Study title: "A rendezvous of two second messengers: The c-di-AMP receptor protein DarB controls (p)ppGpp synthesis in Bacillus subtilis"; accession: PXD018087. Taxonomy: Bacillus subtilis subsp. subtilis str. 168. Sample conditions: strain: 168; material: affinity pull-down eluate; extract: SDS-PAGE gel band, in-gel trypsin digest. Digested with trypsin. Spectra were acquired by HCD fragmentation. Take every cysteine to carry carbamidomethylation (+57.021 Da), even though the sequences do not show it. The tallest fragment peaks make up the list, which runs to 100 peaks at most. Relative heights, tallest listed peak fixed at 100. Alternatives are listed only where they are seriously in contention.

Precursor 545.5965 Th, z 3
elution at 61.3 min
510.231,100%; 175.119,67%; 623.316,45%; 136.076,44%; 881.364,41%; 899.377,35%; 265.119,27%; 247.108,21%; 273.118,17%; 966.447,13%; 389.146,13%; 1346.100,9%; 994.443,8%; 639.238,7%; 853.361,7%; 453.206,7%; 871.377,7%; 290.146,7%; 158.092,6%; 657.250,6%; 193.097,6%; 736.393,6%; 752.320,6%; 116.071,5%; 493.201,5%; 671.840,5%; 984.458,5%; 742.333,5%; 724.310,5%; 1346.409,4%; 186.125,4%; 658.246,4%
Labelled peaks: 175.119 y1 | 290.146 y2 | 453.206 y3 | 510.231 y4 | 623.316 y5 | 671.840 y11++ | 657.250 b5 | 899.377 b7 | 158.092 y1-NH3 | 273.118 y2-NH3 | 493.201 y4-NH3 | 247.108 y4-NH3++ | 389.146 b3-H2O | 639.238 b5-H2O | 752.320 b6-H2O | 881.364 b7-H2O | 994.443 b8-H2O | 265.119 a2 | 871.377 a7 | 136.076 imm. Y
Match: EYNVEIEILGYDR with a sodium ion in place of a proton (+21.982 Da); the site is not settled
Match confidence: good, 90%
Organism: Bacillus subtilis
Measured neutral mass: 1633.768 Da